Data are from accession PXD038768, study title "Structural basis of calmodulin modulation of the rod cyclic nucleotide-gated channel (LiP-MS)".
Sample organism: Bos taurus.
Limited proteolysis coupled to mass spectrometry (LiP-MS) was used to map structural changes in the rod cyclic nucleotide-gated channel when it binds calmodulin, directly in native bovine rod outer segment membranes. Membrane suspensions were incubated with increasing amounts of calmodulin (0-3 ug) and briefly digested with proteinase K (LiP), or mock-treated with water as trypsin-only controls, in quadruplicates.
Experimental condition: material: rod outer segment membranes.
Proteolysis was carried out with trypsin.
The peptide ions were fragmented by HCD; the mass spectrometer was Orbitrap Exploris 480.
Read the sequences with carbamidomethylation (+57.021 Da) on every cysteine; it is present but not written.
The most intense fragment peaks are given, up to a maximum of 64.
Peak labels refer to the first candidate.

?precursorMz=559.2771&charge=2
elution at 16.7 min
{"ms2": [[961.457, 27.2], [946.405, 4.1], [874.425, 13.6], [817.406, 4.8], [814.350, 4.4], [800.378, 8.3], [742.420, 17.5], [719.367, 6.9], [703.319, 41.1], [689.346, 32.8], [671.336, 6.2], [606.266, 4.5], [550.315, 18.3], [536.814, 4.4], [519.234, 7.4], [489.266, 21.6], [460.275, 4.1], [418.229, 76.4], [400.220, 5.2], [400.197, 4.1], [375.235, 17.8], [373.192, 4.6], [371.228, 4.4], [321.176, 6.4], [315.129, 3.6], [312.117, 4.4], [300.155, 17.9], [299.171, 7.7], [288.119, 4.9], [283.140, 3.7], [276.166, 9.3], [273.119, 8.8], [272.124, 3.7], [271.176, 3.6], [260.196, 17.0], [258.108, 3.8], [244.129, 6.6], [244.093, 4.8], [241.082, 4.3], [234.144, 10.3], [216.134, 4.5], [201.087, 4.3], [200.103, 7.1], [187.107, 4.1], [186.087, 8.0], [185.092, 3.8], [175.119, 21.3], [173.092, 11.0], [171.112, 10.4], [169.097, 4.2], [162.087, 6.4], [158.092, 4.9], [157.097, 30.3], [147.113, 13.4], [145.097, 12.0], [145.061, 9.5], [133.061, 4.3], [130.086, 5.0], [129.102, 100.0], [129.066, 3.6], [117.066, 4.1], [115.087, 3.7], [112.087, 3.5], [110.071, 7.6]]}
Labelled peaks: int SG-CO at 117.066, a2 at 129.102, y1-NH3 at 130.086, int SG at 145.061, y1 at 147.113, b2 at 157.097, int GQ-CO at 158.092, int AP at 169.097, int EA-CO at 173.092, int PS at 185.092, int GQ at 186.087, int VS at 187.107, int EA at 201.087, a3 at 216.134, y2 at 234.144, b3 at 244.129, int QE at 258.108, int EAA at 272.124, int SGQ at 273.119, b4-H2O at 283.140, int GQE at 315.129, y3 at 321.176, y8-H2O++ at 400.197, y4-H2O at 400.220, y4 at 418.229, y5 at 489.266, y7-H2O at 671.336, y7 at 689.346, y8-NH3 at 800.378, y8 at 817.406, y9 at 874.425, y10 at 961.457
Rank 1: GVSGQEAAPSSK (99%)
PTMs: none
Theoretical neutral mass: 1116.5411 Da
Mass error: -1.3 ppm
Bond coverage: 9 of 11
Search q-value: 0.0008
Taxon: Bos taurus
Measured neutral mass: 1116.540 Da